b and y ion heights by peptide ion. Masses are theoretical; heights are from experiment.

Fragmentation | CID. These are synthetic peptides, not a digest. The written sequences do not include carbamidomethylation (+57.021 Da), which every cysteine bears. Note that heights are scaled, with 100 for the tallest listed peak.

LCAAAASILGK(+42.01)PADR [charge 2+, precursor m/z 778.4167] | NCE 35
290.146|1 "y2"
345.159|1 "b3"
416.196|1 "b4"
458.236|100 "y4"
487.233|3 "b5"
558.270|5 "b6"
598.329|2 "b12++"
628.341|20 "y5"
645.302|3 "b7"
685.363|69 "y6"
691.361|6 "b14++"
721.875|1 "y14++"
758.387|13 "b8"
798.447|37 "y7"
871.471|19 "b9"
911.531|9 "y8"
928.492|8 "b10"
998.563|15 "y9"
1069.600|10 "y10"
1098.598|70 "b11"
1140.637|4 "y11"
1211.674|2 "y12"
1266.688|2 "b13"
1282.711|3 "y13"
1381.714|2 "b14"

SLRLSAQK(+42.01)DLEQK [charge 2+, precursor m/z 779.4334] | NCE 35
275.171|11 "y2"
357.224|7 "b3"
404.214|4 "y3"
463.775|1 "b8++"
470.309|4 "b4"
517.298|42 "y4"
521.288|6 "b9++"
557.341|7 "b5"
577.830|5 "b10++"
601.325|2 "y10++"
628.378|11 "b6"
632.325|15 "y5"
642.351|6 "b11++"
679.375|5 "y11++"
706.381|3 "b12++"
735.917|2 "y12++"
756.436|23 "b7"
802.430|8 "y6"
926.542|27 "b8"
930.489|4 "y7"
1001.526|8 "y8"
1041.569|100 "b9"
1088.558|7 "y9"
1154.653|33 "b10"
1201.642|7 "y10"
1283.695|83 "b11"
1411.754|22 "b12"

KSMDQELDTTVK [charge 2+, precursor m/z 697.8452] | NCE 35
216.134|2 "b2"
246.181|8 "y2"
347.229|8 "y3"
416.697|3 "b7++"
448.277|75 "y4"
462.202|55 "b4"
474.211|2 "b8++"
524.761|3 "y9++"
563.304|18 "y5"
575.258|3 "b10++"
590.260|5 "b5"
624.792|2 "b11++"
633.798|7 "y11++"
676.388|30 "y6"
719.303|10 "b6"
805.430|24 "y7"
832.387|15 "b7"
933.489|81 "y8"
947.414|100 "b8"
1048.516|39 "y9"
1149.509|20 "b10"
1179.556|35 "y10"
1248.578|43 "b11"
1266.588|94 "y11"

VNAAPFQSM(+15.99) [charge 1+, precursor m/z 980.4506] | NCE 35
381.144|2 "y3"
528.212|1 "y4"
600.314|2 "b6"
625.265|100 "y5"
696.302|13 "y6"
728.373|10 "b7"
767.339|8 "y7"
815.405|7 "b8"
881.382|1 "y8"

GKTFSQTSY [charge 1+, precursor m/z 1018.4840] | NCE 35
370.161|4 "y3"
434.240|18 "b4"
498.219|8 "y4"
521.272|15 "b5"
585.251|14 "y5"
649.330|49 "b6"
732.320|78 "y6"
750.378|72 "b7"
833.368|17 "y7"
837.410|100 "b8"
961.463|3 "y8"

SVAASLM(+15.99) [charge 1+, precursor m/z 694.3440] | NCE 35
258.145|2 "b3"
279.137|41 "y2"
329.182|5 "b4"
366.169|52 "y3"
416.214|16 "b5"
437.206|56 "y4"
508.244|100 "y5"
529.298|67 "b6"

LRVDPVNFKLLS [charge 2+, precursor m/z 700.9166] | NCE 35
270.192|3 "b2"
369.261|2 "b3"
397.730|1 "b7++"
460.313|4 "y4"
471.264|4 "b8++"
484.288|88 "b4"
535.311|11 "b9++"
581.341|1 "b5"
591.853|93 "b10++"
607.381|4 "y5"
644.375|1 "y11++"
648.395|100 "b11++"
680.409|21 "b6"
721.424|2 "y6"
794.452|23 "b7"
917.545|42 "y8"
941.520|32 "b8"
1069.615|16 "b9"
1182.699|2 "b10"

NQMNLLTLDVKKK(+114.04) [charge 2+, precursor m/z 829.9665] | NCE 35
243.109|13 "b2"
261.156|19 "y1"
374.149|14 "b3"
389.251|44 "y2"
473.290|2 "y7++"
488.192|14 "b4"
517.346|29 "y3"
529.832|2 "y8++"
586.374|5 "y9++"
601.276|39 "b5"
616.414|70 "y4"
635.845|2 "b11++"
643.396|8 "y10++"
699.892|10 "b12++"
708.916|45 "y11++"
714.360|20 "b6"
731.441|54 "y5"
772.945|37 "y12++"
815.408|5 "b7"
844.525|38 "y6"
928.492|9 "b8"
945.573|100 "y7"
1043.519|12 "b9"
1058.657|84 "y8"
1142.587|9 "b10"
1171.741|31 "y9"
1270.682|3 "b11"
1285.784|28 "y10"
1398.777|26 "b12"
1416.824|23 "y11"

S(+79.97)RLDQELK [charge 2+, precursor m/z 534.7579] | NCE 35
260.197|100 "y2"
276.613|1 "b4++"
324.107|3 "b2"
340.642|3 "b5++"
373.208|1 "y6++"
389.239|6 "y3"
437.191|5 "b3"
451.259|41 "y7++"
461.705|5 "b7++"
517.298|81 "y4"
552.218|33 "b4"
632.325|6 "y5"
680.276|3 "b5"
745.409|10 "y6"
809.319|74 "b6"
922.403|18 "b7"